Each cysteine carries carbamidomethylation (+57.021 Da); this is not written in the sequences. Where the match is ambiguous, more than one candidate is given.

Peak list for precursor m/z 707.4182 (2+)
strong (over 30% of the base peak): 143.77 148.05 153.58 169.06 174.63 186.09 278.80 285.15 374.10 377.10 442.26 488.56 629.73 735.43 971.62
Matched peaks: {"b2-NH3+": 169.06, "b2+": 186.09, "b3+": 285.15, "y9+": 971.62}
Call: GQVSAITVVALLDK
Confidence: weak
Observed mass: 1412.822 Da

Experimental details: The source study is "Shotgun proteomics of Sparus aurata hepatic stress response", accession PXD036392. The sample derives from Sparus aurata. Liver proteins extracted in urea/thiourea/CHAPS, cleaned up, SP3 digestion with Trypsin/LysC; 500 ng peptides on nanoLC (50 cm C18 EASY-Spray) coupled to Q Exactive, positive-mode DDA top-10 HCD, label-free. Sample conditions: material: liver; trial: overcrowding; time: 54 days. Digest: trypsin. Instrument used: Q Exactive.